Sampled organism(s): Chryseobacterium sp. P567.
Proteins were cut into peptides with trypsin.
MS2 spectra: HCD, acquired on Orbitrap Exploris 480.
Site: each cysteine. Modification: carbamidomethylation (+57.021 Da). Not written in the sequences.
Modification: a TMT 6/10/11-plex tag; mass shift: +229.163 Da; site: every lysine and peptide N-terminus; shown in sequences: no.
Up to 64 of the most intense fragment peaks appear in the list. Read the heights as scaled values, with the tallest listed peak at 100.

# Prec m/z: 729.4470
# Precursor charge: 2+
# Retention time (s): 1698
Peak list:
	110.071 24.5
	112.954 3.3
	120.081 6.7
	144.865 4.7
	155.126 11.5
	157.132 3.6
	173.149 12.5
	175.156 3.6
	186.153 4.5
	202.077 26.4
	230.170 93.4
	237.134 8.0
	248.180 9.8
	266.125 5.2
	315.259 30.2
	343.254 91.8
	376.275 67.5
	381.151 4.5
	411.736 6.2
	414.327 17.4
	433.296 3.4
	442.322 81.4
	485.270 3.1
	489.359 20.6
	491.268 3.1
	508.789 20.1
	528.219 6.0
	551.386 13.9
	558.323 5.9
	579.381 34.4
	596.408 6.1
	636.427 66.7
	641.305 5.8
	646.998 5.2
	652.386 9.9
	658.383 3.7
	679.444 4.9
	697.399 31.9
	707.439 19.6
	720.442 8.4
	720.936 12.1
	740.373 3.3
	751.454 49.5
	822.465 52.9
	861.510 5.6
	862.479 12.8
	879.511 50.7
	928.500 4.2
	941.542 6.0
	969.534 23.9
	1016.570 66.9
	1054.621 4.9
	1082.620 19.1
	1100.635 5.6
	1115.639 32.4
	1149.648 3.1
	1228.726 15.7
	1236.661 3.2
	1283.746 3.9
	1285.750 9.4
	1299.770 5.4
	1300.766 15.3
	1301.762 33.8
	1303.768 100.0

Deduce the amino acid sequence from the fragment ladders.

Precursor record: m/z 729.4470 | charge 2+ | neutral mass 1456.879 Da.

Beginning at water plus a proton (19.018), read the y ions from the C-terminus:
y1 376.275: +357.257 = K(+229.16)
y2 489.359: +113.084 = L/I
y3 636.427: +147.068 = F
y4 751.454: +115.027 = D
y5 879.511: +128.057 = Q
y6 1016.570: +137.059 = H
y7 1115.639: +99.069 = V
Step from the last y ion to MH+: 342.25 = L/I with the terminal +229.16

b fragments, read from the N-terminus, starting with one proton (1.007):
b1 343.254: +342.247 = L/I with the terminal +229.16
b2 442.322: +99.068 = V
b3 579.381: +137.059 = H
b4 707.439: +128.058 = Q
b5 822.465: +115.026 = D
b6 969.534: +147.069 = F
b7 1082.620: +113.086 = L/I
Interval from the last b ion to the full peptide (MH+ less H2O): 357.26 = K(+229.16)

The peptide matched here is LVHQDFIK; its mass is calculated as 1456.881 Da. These steps cannot tell L from I.

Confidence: confident
Marked peaks:
| m/z | ion |
|---|---|
| 110.071 | imm H |
| 120.081 | imm F |
| 230.170 | intact tag |
| 237.134 | internal VH |
| 266.125 | internal HQ |
| 315.259 | a(1) |
| 343.254 | b(1) |
| 376.275 | y(1) |
| 381.151 | internal HQD |
| 411.736 | b(5) 2+ |
| 414.327 | a(2) |
| 442.322 | b(2) |
| 485.270 | b(6) 2+ |
| 489.359 | y(2) |
| 508.789 | y(6) 2+ |
| 528.219 | internal HQDF |
| 551.386 | a(3) |
| 558.323 | y(7) 2+ |
| 579.381 | b(3) |
| 636.427 | y(3) |
| 679.444 | a(4) |
| 707.439 | b(4) |
| 720.442 | prec-H2O 2+ |
| 720.936 | prec-NH3 2+ |
| 751.454 | y(4) |
| 822.465 | b(5) |
| 861.510 | y(5)-H2O |
| 862.479 | y(5)-NH3 |
| 879.511 | y(5) |
| 941.542 | a(6) |
| 969.534 | b(6) |
| 1016.570 | y(6) |
| 1054.621 | a(7) |
| 1082.620 | b(7) |
| 1115.639 | y(7) |